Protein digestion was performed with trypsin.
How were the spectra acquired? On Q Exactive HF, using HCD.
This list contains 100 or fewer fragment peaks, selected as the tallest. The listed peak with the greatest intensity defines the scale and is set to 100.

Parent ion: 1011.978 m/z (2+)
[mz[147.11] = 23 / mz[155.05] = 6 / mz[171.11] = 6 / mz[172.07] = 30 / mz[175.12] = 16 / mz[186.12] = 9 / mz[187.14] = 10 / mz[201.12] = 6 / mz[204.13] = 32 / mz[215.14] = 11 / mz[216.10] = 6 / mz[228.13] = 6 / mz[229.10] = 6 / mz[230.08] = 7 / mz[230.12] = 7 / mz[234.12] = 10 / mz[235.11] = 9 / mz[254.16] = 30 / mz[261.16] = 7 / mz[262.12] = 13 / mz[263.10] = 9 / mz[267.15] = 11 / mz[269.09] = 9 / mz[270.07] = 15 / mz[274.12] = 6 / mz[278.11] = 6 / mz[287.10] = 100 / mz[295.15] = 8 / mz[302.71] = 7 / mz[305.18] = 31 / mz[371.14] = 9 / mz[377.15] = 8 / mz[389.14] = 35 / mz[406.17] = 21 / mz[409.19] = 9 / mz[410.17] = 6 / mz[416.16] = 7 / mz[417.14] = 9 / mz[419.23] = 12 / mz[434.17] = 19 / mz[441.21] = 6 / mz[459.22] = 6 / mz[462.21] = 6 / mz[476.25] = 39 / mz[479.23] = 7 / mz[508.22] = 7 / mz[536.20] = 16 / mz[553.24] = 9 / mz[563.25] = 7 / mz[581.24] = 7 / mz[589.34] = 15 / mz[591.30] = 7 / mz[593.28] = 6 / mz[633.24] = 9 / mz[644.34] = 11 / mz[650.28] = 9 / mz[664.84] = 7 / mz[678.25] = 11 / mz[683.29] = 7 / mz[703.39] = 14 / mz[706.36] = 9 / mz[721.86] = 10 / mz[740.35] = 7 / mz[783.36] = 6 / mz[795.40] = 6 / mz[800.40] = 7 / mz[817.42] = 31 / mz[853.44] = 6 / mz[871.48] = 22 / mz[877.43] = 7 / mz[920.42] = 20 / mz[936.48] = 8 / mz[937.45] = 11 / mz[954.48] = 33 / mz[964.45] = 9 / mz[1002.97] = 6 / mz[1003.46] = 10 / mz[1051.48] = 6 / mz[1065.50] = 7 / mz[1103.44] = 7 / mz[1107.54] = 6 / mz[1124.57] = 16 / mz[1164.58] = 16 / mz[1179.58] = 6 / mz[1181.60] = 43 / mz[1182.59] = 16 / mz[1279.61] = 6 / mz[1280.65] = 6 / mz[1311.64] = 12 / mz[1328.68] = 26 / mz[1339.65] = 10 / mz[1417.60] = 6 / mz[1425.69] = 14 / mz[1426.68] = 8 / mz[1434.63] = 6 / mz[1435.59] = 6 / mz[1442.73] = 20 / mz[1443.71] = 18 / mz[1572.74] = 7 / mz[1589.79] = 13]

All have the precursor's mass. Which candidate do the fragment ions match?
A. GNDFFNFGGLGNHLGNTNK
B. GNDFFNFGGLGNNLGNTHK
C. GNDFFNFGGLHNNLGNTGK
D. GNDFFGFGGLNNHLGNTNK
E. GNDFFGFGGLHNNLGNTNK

Select C (GNDFFNFGGLHNNLGNTGK). Matched b and y ions stand at 17 for A, 15 for B, 22 for C, 14 for D and 14 for E.

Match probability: 99%
Matched peaks:
147.11	y1 +K
204.13	y2 +G
305.18	y3 +T
419.23	y4 +N
476.25	y5 +G
589.34	y6 +L
817.42	y8 +NN
954.48	y9 +H
1124.57	y11 +GL
1181.60	y12 +G
591.30	y12^2
1328.68	y13 +F
664.84	y13^2
1442.73	y14 +N
721.86	y14^2
1589.79	y15 +F
795.40	y15^2
172.07	b2 +GN
287.10	b3 +D
434.17	b4 +F
581.24	b5 +F
1434.63	b13
186.12	y2-H2O
459.22	y5-NH3
800.40	y8-NH3
936.48	y9-H2O
937.45	y9-NH3
1107.54	y11-NH3
1164.58	y12-NH3
1311.64	y13-NH3
1425.69	y14-NH3
1572.74	y15-NH3
155.05	b2-NH3
269.09	b3-H2O
270.07	b3-NH3
416.16	b4-H2O
417.14	b4-NH3
678.25	b6-NH3
1417.60	b13-NH3
406.17	a4
553.24	a5
1002.97	parent-H2O^2
1003.46	parent-NH3^2
171.11	int. GL
216.10	int. NT
228.13	int. NL
229.10	int. NN
230.08	int. ND
234.12	int. FN-CO
235.11	int. DF-CO
262.12	int. FN
263.10	int. DF
267.15	int. FF-CO
295.15	int. FF
377.15	int. NDF
409.19	int. FFN
410.17	int. DFF
479.23	int. LHNN